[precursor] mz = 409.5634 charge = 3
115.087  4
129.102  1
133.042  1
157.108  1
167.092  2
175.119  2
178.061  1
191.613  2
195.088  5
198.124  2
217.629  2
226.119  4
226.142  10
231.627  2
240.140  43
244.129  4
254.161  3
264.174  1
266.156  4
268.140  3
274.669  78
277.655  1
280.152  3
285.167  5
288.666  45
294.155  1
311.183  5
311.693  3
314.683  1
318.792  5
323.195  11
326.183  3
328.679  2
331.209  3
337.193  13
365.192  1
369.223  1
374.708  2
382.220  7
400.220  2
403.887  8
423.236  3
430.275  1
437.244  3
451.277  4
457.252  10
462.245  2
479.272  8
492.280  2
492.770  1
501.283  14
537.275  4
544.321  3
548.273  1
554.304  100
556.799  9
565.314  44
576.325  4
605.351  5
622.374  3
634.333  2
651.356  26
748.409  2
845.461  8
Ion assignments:
y2 +PQ 244.129
y4 +GR 457.252
y5 +P 554.304
y5^2 277.655
y6 +P 651.356
y6^2 326.183
y7 +P 748.409
y7^2 374.708
y8 +P 845.461
y8^2 423.236
y9^2 +R 501.283
y10^2 +Q 565.314
b2 +PQ 226.119
b3 +R 382.220
b3^2 191.613
b4 +P 479.272
b4^2 240.140
b5 +P 576.325
b5^2 288.666
b6^2 +P 337.193
b9^2 +PGR 492.280
y5-NH3 537.275
y6-NH3 634.333
y9-NH3^2 492.770
y10-NH3^2 556.799
b3-NH3 365.192
b4-NH3 462.245
b4-NH3^2 231.627
b5-NH3^2 280.152
b6-NH3^2 328.679
a2 198.124
a4 451.277
p-NH3^3 403.887
internal RP 254.161
internal QR 285.167
internal PGR 311.183
Proposed sequence: PQRPPPPGRPQ
Est. probability: 0.99
PTMs: none
Molecular formula: C54H87N19O14
Calculated monoisotopic mass: 1225.6680 Da
Precursor error: +0.3 ppm
Explained intensity: 71%
From protein: Basic salivary proline-rich protein 3 (PRB3, Q04118)
Position in protein: 299-309
Species: Homo sapiens

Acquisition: The sample comes from Homo sapiens. Fragmentation was carried out by HCD.